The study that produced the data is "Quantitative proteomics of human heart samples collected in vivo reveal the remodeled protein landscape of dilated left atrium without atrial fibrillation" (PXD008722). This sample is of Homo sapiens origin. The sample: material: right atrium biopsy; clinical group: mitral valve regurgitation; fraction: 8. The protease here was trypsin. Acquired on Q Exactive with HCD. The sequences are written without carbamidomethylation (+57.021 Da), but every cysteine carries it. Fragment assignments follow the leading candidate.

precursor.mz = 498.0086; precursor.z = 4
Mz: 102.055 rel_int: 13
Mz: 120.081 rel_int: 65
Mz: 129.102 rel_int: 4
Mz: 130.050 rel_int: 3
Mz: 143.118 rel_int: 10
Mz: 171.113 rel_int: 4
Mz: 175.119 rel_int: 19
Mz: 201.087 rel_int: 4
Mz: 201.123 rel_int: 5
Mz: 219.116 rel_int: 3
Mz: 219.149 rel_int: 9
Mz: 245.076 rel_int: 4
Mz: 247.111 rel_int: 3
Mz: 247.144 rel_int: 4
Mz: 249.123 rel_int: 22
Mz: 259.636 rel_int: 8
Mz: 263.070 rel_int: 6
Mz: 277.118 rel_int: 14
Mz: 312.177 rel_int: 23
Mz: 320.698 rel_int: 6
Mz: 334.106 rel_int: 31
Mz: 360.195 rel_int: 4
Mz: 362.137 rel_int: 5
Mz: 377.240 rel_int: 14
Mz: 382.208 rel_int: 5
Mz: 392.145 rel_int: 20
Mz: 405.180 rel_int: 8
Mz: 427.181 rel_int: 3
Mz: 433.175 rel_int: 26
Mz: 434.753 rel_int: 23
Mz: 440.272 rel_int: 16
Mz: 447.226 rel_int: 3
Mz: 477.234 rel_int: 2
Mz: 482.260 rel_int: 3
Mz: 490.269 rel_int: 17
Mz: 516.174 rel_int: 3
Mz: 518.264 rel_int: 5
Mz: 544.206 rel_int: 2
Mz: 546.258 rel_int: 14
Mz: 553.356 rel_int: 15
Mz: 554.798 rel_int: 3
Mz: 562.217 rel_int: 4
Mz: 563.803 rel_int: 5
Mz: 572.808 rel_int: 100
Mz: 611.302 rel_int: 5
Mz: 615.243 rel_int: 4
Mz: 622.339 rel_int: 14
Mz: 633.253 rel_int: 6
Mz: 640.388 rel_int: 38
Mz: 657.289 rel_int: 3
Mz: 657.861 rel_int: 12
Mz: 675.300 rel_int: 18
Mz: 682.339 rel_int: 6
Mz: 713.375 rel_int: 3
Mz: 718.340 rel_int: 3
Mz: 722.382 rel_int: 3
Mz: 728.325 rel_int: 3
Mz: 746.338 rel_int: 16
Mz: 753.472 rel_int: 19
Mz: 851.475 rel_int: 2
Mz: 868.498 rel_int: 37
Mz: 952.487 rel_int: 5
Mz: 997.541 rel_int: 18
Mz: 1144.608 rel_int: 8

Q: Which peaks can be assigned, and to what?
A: 175.12 = y1 +R | 312.18 = y2 +H | 440.27 = y3 +K | 553.36 = y4 +L | 640.39 = y5 +S | 320.70 = y5^2 | 753.47 = y6 +L | 377.24 = y6^2 | 868.50 = y7 +D | 434.75 = y7^2 | 997.54 = y8 +E | 1144.61 = y9 +F | 572.81 = y9^2 | 382.21 = y9^3 | 622.34 = y10^2 +V | 657.86 = y11^2 +A | 722.38 = y12^2 +E | 334.11 = b3 +ADM(+15.99) | 433.18 = b4 +V | 546.26 = b5 +I | 675.30 = b6 +E | 746.34 = b7 +A | 851.48 = y7-NH3 | 490.27 = y8-H2O^2 | 563.80 = y9-H2O^2 | 713.38 = y12-H2O^2 | 482.26 = b5-CH4SO | 611.30 = b6-CH4SO | 657.29 = b6-H2O | 682.34 = b7-CH4SO | 728.33 = b7-H2O | 405.18 = a4 | 518.26 = a5 | 718.34 = a7 | 143.12 = int. AV-CO | 171.11 = int. AV | 201.09 = int. EA | 201.12 = int. LS | 219.12 = int. M(+15.99)V-CO | 219.15 = int. VF-CO | 245.08 = int. ED | 247.11 = int. M(+15.99)V | 247.14 = int. VF | 249.12 = int. FE-CO | 263.07 = int. DM(+15.99) | 277.12 = int. FE | 360.20 = int. M(+15.99)VI | 362.14 = int. DM(+15.99)V | 392.15 = int. FED | 447.23 = int. EAVF | 102.06 = immonium E | 120.08 = immonium F

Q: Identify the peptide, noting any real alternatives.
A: ADM(+15.99)VIEAVFEDLSLKHR (firm, 99%)

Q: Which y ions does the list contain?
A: y1, y2, y3, y4, y5, y6, y7, y8, y9, y10, y11 and y12.

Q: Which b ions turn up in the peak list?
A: b3, b4, b5, b6 and b7.